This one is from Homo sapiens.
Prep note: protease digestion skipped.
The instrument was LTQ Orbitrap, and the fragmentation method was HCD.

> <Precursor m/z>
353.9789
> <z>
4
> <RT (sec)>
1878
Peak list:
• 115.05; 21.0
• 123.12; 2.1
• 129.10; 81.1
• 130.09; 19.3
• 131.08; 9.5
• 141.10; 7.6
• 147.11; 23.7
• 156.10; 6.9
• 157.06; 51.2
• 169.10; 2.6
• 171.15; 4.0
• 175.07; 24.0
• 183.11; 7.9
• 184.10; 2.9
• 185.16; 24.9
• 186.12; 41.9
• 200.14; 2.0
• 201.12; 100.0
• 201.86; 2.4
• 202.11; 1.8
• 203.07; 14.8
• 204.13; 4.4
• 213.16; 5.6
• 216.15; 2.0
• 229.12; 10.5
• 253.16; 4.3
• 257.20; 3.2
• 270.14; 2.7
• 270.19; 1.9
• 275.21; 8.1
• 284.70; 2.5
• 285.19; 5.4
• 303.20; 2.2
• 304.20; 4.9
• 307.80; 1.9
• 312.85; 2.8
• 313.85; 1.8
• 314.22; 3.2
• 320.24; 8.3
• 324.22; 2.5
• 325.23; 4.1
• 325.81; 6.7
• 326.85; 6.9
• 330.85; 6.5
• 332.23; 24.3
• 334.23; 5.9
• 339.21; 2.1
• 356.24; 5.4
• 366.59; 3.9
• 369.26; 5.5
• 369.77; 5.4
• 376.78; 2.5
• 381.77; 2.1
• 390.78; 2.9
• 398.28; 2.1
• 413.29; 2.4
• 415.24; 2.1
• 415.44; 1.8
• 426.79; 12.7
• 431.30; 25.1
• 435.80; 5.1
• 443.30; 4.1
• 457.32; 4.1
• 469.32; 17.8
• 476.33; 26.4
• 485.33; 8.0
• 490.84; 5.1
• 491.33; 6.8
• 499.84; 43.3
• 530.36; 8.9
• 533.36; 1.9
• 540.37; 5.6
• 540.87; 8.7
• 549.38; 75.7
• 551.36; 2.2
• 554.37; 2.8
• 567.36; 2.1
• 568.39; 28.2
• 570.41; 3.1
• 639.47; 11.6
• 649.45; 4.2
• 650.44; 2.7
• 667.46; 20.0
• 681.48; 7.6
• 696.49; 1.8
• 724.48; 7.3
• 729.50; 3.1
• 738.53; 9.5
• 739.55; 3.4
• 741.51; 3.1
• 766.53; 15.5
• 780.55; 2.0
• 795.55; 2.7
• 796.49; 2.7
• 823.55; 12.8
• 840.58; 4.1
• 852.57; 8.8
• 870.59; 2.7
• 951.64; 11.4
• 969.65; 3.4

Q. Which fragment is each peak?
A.
y1 +K	147.11
y2 +K	275.21
y3 +G	332.23
y4 +V	431.30
y4^2	216.15
y5 +V	530.36
y7 +AK	729.50
y8^2 +R	443.30
y9^2 +I	499.84
y10^2 +V	549.38
y10^3	366.59
b2 +SD	203.07
y1-H2O	129.10
y1-NH3	130.09
y2-H2O	257.20
y3-H2O	314.22
y4-H2O	413.29
y9-NH3^2	491.33
a2	175.07
internal-VGK	285.19
internal-RAK	356.24
internal-VIR	369.26
internal-IRAK	469.32

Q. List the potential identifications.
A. SDIVIRAKVVGKK
ID confidence: very high
Could also be: none in contention

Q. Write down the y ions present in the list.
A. y1, y2, y3, y4, y5, y7, y8, y9 and y10.

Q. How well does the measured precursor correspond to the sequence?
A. The deviation from the calculated m/z of 353.9791 is -0.7 ppm.

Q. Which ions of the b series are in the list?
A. b2.